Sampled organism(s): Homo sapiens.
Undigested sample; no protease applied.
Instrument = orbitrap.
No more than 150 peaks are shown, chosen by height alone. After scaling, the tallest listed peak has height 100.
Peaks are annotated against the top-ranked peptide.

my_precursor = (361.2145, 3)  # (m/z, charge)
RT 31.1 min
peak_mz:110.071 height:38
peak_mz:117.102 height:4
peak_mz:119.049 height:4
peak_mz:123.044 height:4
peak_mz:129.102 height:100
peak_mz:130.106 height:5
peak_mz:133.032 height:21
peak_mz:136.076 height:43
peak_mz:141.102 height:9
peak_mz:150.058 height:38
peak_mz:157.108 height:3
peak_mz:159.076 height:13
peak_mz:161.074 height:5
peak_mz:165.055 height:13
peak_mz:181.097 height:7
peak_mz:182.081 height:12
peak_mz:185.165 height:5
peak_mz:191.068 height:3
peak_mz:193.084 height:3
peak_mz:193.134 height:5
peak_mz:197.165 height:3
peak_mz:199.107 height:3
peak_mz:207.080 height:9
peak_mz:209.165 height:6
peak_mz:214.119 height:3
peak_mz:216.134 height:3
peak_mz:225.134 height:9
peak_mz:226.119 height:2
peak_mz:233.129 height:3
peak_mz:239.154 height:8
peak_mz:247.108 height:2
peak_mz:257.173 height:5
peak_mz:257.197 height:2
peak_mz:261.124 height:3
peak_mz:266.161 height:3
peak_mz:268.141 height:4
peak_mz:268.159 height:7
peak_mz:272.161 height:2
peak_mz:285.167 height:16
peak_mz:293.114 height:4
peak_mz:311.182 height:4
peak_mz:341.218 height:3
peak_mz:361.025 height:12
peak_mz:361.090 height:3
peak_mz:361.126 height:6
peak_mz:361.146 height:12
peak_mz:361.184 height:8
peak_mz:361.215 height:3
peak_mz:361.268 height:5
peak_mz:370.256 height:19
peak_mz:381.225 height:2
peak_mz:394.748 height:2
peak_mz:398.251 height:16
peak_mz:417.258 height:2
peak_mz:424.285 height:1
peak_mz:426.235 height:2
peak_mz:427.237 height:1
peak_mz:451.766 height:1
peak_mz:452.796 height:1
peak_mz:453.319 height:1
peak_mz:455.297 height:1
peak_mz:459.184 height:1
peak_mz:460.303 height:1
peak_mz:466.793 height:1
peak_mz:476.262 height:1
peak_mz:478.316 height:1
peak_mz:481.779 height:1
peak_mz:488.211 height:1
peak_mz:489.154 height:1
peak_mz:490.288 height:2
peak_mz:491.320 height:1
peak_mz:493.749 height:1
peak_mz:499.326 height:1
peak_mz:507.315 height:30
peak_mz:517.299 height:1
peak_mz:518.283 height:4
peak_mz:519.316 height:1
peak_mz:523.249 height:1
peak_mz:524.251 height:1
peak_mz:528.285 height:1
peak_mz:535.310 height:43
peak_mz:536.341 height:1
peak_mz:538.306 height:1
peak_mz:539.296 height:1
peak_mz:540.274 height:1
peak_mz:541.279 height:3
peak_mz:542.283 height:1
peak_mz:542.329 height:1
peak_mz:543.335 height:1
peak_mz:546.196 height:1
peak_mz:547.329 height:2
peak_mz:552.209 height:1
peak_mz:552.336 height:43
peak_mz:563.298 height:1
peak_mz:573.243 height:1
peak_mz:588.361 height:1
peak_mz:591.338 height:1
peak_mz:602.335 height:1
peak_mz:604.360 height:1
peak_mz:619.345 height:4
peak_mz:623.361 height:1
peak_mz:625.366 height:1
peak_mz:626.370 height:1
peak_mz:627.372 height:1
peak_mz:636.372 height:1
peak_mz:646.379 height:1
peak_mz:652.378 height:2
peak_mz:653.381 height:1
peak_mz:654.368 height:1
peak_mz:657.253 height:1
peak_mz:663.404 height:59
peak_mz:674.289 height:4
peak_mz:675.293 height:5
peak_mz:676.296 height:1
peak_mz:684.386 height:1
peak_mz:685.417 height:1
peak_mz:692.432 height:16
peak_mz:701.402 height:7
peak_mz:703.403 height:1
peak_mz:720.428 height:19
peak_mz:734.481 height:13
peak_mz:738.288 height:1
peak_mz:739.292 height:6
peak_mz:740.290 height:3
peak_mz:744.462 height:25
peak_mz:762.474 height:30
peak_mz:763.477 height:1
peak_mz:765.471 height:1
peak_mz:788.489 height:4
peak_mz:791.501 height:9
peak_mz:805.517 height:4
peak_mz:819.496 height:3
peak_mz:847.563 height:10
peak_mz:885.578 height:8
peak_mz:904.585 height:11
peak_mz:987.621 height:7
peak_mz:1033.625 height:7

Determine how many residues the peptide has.
9 residues.

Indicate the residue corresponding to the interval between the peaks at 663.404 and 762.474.
A difference of 99.070 is observed; it matches valine (V), residue mass 99.068.

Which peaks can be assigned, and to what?
* 110.071 = immonium H
* 150.058 = y1
* 207.080 = y2
* 257.173 = a2
* 268.141 = b2-NH3
* 268.159 = b4++
* 285.167 = b2
* 361.215 = precursor+++
* 370.256 = a3
* 381.225 = b3-NH3
* 398.251 = b3
* 466.793 = b8++
* 478.316 = int. IHKV
* 507.315 = a4
* 517.299 = b4-H2O
* 518.283 = b4-NH3
* 535.310 = b4
* 547.329 = y5
* 646.379 = b5-NH3
* 663.404 = b5
* 684.386 = y6
* 734.481 = a6
* 744.462 = b6-H2O
* 762.474 = b6
* 763.477 = b6 isotope

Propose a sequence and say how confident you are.
RQIHKVLGM
How sure: 99%

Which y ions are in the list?
y1, y2, y5 and y6.

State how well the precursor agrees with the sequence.
The m/z calculates to 361.2148, so the error is -0.9 ppm.

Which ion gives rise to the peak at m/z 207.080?
Assignment for m/z 207.080: y2, i.e. the last 2 residues (GM), charge 1+.